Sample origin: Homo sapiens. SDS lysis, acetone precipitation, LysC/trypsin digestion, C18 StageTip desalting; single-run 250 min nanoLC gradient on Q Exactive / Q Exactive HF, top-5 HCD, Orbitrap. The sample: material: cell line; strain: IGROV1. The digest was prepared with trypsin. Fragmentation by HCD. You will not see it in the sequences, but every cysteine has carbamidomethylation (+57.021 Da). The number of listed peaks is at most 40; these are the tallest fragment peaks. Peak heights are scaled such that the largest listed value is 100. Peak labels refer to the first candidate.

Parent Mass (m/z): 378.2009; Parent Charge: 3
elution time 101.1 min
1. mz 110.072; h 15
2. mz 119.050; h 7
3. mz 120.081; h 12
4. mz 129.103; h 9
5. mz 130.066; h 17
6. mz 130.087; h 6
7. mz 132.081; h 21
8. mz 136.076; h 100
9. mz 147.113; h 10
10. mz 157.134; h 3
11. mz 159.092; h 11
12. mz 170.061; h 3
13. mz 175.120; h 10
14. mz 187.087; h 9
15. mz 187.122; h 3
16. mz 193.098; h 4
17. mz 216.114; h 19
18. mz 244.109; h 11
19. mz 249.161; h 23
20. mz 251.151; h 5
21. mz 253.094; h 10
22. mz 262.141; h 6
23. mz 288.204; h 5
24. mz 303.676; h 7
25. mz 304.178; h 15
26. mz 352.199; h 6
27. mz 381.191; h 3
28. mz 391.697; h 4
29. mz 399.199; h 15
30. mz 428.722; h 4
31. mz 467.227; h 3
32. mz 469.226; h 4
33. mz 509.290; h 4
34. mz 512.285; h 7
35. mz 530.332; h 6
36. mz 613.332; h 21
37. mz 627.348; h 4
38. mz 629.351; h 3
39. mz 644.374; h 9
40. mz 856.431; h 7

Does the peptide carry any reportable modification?
No modification to report.

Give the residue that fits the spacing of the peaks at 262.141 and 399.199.
The peaks are 137.058 apart, matching histidine (H) with residue mass 137.059.

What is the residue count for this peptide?
9 residues long.

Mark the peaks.
110.072 → immonium H
129.103 → y1-H2O
130.087 → y1-NH3
136.076 → immonium Y
147.113 → y1
159.092 → immonium W
216.114 → int GW-CO
244.109 → int GW
249.161 → a2
251.151 → int LH
253.094 → int HD
262.141 → y2
352.199 → int TLH
381.191 → y3-H2O
391.697 → y6-NH3++
399.199 → y3
428.722 → y7++
467.227 → int TLHD
512.285 → y4
613.332 → y5
856.431 → y7

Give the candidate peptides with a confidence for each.
YIGWTLHDK
Match confidence: 99%
Other possibilities: none in contention

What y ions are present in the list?
y1, y2, y3, y4, y5 and y7.

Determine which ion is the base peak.
Ion immonium Y is the peak at m/z 136.076: the immonium ion of tyrosine.

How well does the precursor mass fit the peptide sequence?
Theoretical m/z = 378.1977, thus error = +8.4 ppm.

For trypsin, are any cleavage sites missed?
Missed sites: 0.